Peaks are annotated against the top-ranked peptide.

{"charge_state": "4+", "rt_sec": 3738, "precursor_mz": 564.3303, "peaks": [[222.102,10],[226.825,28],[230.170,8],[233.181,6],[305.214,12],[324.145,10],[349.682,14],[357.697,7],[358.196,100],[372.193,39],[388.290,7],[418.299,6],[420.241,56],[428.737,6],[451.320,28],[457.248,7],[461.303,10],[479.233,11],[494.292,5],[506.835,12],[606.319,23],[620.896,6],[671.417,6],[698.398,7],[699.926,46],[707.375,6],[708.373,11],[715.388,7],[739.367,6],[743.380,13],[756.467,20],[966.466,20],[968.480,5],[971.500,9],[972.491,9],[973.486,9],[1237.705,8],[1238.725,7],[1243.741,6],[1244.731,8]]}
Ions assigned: 305.214 is whole tag, 324.145 is internal WH, 372.193 is b3^2+, 420.241 is b1, 428.737 is b4^2+, 451.320 is y1, 457.248 is b5^2+, 506.835 is y3^2+, 606.319 is b2, 620.896 is y5^2+, 671.417 is y6^2+, 699.926 is y7^2+, 715.388 is a3, 743.380 is b3, 756.467 is y8^2+
First choice: [TMTpro]-DWHLGTDIEK[TMTpro]K[TMTpro] - 99%
Elemental formula: C84[13C]21H167N19[15N]6O28
Theoretical neutral mass: 2253.2939 Da
Precursor mass error: -0.8 ppm
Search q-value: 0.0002
Source protein: Type I restriction enzyme endonuclease subunit (hsdR, Q6MH63)
Position in protein: 1022-1032
Measured neutral mass: 2253.292 Da

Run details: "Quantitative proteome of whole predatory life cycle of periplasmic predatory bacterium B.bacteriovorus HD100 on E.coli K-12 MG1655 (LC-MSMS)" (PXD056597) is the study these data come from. The origin of the sample is Bdellovibrio bacteriovorus HD100. Conditions of this sample: strain: HD100 and K-12 MG1655; material: cell pellet; genotype: wild type; medium: Ca/HEPES buffer. Digestion was done with trypsin. Acquired on Orbitrap Fusion Lumos.